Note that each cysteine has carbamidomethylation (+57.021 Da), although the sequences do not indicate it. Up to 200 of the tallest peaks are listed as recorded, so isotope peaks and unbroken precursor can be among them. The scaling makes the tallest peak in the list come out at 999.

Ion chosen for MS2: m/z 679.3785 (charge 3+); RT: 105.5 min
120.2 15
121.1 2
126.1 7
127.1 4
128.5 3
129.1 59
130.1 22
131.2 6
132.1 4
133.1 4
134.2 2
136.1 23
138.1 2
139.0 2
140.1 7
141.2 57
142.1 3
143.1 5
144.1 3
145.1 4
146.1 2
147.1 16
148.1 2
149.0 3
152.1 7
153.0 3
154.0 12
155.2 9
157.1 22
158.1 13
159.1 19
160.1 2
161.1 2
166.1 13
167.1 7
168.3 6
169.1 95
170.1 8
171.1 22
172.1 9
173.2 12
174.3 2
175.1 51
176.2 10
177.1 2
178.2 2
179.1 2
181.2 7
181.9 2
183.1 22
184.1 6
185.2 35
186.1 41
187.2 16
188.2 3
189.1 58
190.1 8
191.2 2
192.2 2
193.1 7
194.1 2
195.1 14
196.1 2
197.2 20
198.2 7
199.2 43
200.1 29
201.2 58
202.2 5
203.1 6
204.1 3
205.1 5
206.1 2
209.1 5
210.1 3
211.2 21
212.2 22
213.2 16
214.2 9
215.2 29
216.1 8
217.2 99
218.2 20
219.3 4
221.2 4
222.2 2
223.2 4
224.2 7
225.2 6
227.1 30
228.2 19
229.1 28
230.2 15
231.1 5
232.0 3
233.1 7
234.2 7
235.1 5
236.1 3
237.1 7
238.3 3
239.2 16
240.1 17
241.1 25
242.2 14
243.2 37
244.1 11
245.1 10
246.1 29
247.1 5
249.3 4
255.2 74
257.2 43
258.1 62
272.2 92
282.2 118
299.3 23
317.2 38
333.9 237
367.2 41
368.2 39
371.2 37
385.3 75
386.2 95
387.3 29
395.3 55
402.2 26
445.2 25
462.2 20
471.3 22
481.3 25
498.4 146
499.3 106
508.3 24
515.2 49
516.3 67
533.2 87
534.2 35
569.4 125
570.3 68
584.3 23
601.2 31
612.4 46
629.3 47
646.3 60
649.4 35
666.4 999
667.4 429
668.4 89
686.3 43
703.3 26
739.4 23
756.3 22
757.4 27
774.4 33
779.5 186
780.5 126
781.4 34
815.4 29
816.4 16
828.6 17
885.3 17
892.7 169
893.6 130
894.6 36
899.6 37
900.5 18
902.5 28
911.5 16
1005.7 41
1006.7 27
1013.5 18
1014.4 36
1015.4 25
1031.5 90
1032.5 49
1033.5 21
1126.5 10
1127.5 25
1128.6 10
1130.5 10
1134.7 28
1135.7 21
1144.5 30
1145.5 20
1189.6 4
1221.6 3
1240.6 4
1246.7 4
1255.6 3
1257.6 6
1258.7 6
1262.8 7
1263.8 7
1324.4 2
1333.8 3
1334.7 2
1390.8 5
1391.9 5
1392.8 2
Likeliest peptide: SEMNAIGAQEILLPALLPR
Confidence: very high, 99%
Modifications: none | Matched intensity: 46% | Bonds covered: 16 of 18 | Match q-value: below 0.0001 | Organism: Mycolicibacterium smegmatis | Measured neutral mass: 2035.114 Da
Fragment ions: 175.1 y1 | 272.2 y2 | 385.3 y3 | 498.4 y4 | 569.4 y5 | 666.4 y6 | 333.9 y6(2+) | 779.5 y7 | 892.7 y8 | 1005.7 y9 | 1134.7 y10 | 217.2 b2 | 462.2 b4 | 533.2 b5 | 646.3 b6 | 703.3 b7 | 774.4 b8 | 902.5 b9 | 1031.5 b10 | 1144.5 b11 | 157.1 y1-H2O | 255.2 y2-NH3 | 367.2 y3-H2O | 481.3 y4-NH3 | 649.4 y6-NH3 | 445.2 b4-NH3 | 515.2 b5-H2O | 757.4 b8-NH3 | 189.1 a2 | 534.2 b5+i | 1006.7 y9+i | 1032.5 b10+i | 1135.7 y10+i | 1145.5 b11+i

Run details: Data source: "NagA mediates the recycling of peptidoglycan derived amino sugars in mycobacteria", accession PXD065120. Sample source (organism): Mycolicibacterium smegmatis. Conditions of this sample: material: whole cells; medium: Middlebrook 7H9; time: mid-exponential phase (OD600 0.8); genotype: nagA deletion mutant. The peptides result from digestion with trypsin. Tandem mass spectra were obtained on Orbitrap Fusion. Fragment tolerance: 0.5 m/z.